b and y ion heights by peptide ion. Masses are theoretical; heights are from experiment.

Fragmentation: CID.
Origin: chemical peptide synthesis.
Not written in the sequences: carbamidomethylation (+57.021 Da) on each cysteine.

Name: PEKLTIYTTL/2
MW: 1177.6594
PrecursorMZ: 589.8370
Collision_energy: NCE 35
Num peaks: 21
227.1026 120 b2
233.1496 400 y2
334.1973 180 y3
355.1976 160 b3
423.2420 40 b7^2+
468.2816 370 b4
473.7658 160 b8^2+
476.7893 50 y8^2+
497.2606 549 y4
524.2897 939 b9^2+
541.3106 40 y9^2+
569.3293 290 b5
610.3447 90 y5
682.4134 999 b6
711.3923 50 y6
824.4764 40 y7
845.4767 549 b7
946.5244 470 b8
952.5714 220 y8
1047.5721 70 b9
1081.6140 30 y9

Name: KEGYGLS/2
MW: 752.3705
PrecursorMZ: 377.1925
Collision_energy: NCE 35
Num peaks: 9
219.1339 10 y2
258.1448 20 b2
276.1554 20 y3
315.1663 20 b3
324.6712 100 b6^2+
478.2296 50 b4
496.2402 40 y5
535.2511 50 b5
648.3351 999 b6

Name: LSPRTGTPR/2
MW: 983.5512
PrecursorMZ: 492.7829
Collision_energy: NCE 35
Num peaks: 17
175.1190 265 y1
201.1234 184 b2
272.1717 224 y2
344.1985 61 y6^2+
373.2194 41 y3
392.7249 999 y7^2+
405.7271 82 b8^2+
430.2408 285 y4
436.2408 347 y8^2+
454.2773 428 b4
531.2885 775 y5
555.3250 102 b5
612.3464 102 b6
687.3896 20 y6
713.3940 408 b7
784.4424 122 y7
810.4468 122 b8

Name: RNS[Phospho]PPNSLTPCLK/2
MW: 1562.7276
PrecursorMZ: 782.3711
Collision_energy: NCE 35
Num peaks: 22
271.1513 70 b2
420.2275 30 y3
438.1497 90 b3
517.2803 410 y4
563.7999 30 y10^2+
572.7610 10 b10^2+
618.3279 150 y5
647.2991 20 y11^2+
652.7763 40 b11^2+
704.3206 50 y12^2+
731.4120 30 y6
746.2982 100 b6
818.4440 20 y7
833.3301 10 b7
932.4870 30 y8
946.4142 40 b8
1029.5398 270 y9
1047.4619 100 b9
1126.5925 999 y10
1293.5908 30 y11
1304.5453 10 b11
1417.6294 30 b12